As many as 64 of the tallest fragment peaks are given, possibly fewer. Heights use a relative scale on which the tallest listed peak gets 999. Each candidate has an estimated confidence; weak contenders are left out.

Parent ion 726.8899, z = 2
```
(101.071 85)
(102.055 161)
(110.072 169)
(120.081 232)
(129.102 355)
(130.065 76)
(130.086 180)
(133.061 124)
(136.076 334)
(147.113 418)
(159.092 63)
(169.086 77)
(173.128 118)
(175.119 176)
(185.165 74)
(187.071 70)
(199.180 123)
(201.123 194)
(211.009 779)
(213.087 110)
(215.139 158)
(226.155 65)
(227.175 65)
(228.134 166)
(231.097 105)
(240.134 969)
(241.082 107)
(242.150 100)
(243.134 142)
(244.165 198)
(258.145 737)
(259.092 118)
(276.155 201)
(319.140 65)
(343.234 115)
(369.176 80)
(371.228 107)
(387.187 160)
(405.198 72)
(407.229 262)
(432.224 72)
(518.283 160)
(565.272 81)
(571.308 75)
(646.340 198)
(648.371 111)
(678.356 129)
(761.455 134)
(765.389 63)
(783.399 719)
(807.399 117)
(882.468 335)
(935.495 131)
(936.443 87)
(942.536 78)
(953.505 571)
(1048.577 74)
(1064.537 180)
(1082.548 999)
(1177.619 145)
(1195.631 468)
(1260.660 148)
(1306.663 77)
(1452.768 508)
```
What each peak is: {"y9": 1082.548, "b3-H2O": 240.134, "b3": 258.145, "y6": 783.399, "y8": 953.505, "precursor": 1452.768, "y10": 1195.631, "y1": 147.113, "y1-H2O": 129.102, "y7": 882.468, "y2": 276.155, "y5": 646.340, "internal-SL": 201.123, "y1-NH3": 130.086, "y9-H2O": 1064.537, "Imm-H": 110.072, "Imm-E": 102.055, "y3-H2O": 387.187, "y4": 518.283, "internal-IE-CO": 215.139, "b11": 1177.619, "internal-IE": 243.134, "b9": 935.495, "internal-LI-CO": 199.180, "internal-EE": 259.092, "internal-SL-CO": 173.128, "a4": 343.234, "b4": 371.228, "internal-EE-H2O": 241.082, "internal-EE-CO": 231.097, "internal-QL": 242.150, "Imm-Q": 101.071, "b12": 1306.663, "b6": 571.308, "b10": 1048.577, "y3": 405.198, "internal-LI": 227.175, "y6-H2O": 765.389}
Best match: GSLIEAVHQLEEK
Confidence in the match: near certain
Mods: none
Elemental formula: C63H105N17O22
Theoretical neutral mass: 1451.7620 Da
Mass error: +2.2 ppm
Share of listed intensity explained: 71%
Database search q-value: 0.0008
Observed mass: 1451.765 Da

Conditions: Sample: Nicotiana benthamiana. The sample was digested using trypsin. The software merged each recognised isotope cluster into one peak at charge 1.